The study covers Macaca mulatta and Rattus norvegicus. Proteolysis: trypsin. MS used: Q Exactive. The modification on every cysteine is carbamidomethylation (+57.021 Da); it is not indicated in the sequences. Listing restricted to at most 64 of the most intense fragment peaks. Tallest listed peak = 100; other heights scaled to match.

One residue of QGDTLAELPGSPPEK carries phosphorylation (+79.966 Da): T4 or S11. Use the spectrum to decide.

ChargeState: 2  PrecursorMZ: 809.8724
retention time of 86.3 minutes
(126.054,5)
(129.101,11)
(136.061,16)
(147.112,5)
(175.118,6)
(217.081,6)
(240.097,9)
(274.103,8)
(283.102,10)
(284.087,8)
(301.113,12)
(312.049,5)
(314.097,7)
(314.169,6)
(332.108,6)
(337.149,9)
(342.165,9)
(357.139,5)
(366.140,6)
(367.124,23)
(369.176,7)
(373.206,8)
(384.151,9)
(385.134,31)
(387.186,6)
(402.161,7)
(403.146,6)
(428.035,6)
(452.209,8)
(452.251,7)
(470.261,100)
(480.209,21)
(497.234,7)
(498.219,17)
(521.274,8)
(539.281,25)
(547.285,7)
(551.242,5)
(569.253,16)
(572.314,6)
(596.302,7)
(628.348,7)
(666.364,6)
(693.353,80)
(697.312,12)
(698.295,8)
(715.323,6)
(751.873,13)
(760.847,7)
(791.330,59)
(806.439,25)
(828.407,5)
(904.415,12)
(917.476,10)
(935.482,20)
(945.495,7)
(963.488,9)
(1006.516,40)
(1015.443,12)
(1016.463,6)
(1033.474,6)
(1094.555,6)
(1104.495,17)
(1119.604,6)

It is on S11, making the peptide QGDTLAELPGS[+79.9663]PPEK. Checked against y(7) at 791.330, y(8) at 904.415 and y(10) at 1104.495: S11 fits, no fit for T4.

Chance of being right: 0.99
Fragment assignments:
- 147.11: y(1)
- 373.21: y(3)
- 470.26: y(4)
- 791.33: y(7)
- 904.42: y(8)
- 1104.50: y(10)
- 301.11: b(3)
- 402.16: b(4)
- 715.32: b(7)
- 828.41: b(8)
- 129.10: y(1)-H2O
- 452.25: y(4)-H2O
- 539.28: y(5)-H3PO4
- 596.30: y(6)-H3PO4
- 693.35: y(7)-H3PO4
- 806.44: y(8)-H3PO4
- 935.48: y(9)-H3PO4
- 1015.44: y(9)-H2O
- 1006.52: y(10)-H3PO4
- 1119.60: y(11)-H3PO4
- 283.10: b(3)-H2O
- 284.09: b(3)-NH3
- 384.15: b(4)-H2O
- 385.13: b(4)-NH3
- 497.23: b(5)-H2O
- 498.22: b(5)-NH3
- 569.25: b(6)-NH3
- 697.31: b(7)-H2O
- 698.30: b(7)-NH3
- 217.08: internal DT
- 274.10: internal GDT
- 314.17: internal LAE
- 387.19: internal GDTL